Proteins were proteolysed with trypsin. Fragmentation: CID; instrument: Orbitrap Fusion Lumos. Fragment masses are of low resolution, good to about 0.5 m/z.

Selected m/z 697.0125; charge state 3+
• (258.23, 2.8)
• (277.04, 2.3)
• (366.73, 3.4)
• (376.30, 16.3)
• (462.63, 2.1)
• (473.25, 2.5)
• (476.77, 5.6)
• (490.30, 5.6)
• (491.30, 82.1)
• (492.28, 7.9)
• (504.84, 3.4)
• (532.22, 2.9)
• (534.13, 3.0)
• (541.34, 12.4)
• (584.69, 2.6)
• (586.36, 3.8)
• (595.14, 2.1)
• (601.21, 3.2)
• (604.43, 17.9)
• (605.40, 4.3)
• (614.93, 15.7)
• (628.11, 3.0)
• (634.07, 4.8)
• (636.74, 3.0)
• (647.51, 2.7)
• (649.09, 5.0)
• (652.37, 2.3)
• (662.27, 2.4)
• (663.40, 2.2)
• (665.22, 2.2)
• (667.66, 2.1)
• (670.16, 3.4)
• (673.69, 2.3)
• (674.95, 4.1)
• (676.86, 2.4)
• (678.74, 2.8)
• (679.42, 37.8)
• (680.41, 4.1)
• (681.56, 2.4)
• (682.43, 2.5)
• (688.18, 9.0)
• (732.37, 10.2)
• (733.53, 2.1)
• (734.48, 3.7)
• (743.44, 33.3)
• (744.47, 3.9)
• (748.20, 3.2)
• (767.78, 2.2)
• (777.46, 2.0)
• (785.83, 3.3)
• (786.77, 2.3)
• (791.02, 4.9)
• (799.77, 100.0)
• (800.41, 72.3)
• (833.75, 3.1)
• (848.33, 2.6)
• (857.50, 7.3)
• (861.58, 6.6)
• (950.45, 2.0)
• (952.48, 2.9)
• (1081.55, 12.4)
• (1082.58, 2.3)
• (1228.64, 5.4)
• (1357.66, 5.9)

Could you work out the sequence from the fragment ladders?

Converting the precursor at m/z 697.0125 (3+) to neutral mass gives 2088.016 Da.

We read the y series from the C-terminus, starting from water plus a proton (19.018):
y1 376.30: +357.28 = K(+229.16)
y2 491.30: +115.00 = D
y3 604.43: +113.13 = L/I
y4 732.37: +127.94 = Q
y5 861.58: +129.21 = E
From the last y ion to the whole peptide (MH+): 1227.44 = an unread stretch

b ions in order from the N-terminus, measured from a proton (1.007):
b? 595.14: +594.13 = an unread stretch
b? 952.48: +357.34 = K(+229.16)
b? 1081.55: +129.07 = E
b? 1228.64: +147.09 = F
b? 1357.66: +129.02 = E

Together the steps give (594.13 Da)K[TMT6plex]EFEQLDK[TMT6plex], with each open stretch written as its mass. Mass does not tell L from I, so L stands for either.

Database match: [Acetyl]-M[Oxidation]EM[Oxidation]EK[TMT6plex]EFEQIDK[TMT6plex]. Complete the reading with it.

- [Acetyl]-M[Oxidation]EM[Oxidation]E: calculated 594.167, observed 594.13
The whole peptide comes to 2088.016 Da, against 2088.016 measured.

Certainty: firm, 99%
Ion assignments:
376.30,y1
491.30,y2
604.43,y3
732.37,y4
861.58,y5
504.84,y6++
748.20,y8++
950.45,y11++
595.14,b4
952.48,b5
476.77,b5++
1081.55,b6
541.34,b6++
1228.64,b7
614.93,b7++
1357.66,b8
679.42,b8++
743.44,b9++
799.77,b10++
857.50,b11++
492.28,y2 13C
605.40,y3 13C
733.53,y4 13C
1082.58,b6 13C